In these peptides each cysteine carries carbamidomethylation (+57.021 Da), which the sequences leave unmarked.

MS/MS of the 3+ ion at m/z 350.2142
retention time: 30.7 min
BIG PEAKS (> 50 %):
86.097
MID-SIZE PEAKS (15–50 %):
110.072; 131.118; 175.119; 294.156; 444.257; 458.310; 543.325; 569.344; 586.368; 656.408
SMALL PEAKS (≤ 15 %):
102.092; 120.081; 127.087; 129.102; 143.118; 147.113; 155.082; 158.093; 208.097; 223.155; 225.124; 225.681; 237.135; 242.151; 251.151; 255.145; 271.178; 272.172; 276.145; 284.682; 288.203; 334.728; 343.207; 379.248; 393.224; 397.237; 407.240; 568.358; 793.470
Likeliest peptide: VGVHLVTAPR (secure)
Molecular formula: C47H81N15O12
Matched intensity: 63%
Bond coverage: 7 of 9
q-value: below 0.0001
Neutral mass: 1047.621 Da
Assignments:
* 86.097 = immonium L/I
* 110.072 = immonium H
* 129.102 = a_2
* 158.093 = y_1-NH3
* 175.119 = y_1
* 223.155 = internal HL-CO
* 237.135 = internal VH
* 251.151 = internal HL
* 255.145 = y_2-NH3
* 272.172 = y_2
* 294.156 = internal GVH
* 343.207 = y_3
* 393.224 = b_4
* 397.237 = y_7++
* 407.240 = internal GVHL
* 444.257 = y_4
* 543.325 = y_5
* 656.408 = y_6
* 793.470 = y_7

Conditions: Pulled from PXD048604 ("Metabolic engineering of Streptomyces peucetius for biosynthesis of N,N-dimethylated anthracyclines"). The sample comes from Streptomyces peucetius subsp. caesius. Digestion enzyme: trypsin. Which instrument and fragmentation? Q Exactive HF and HCD.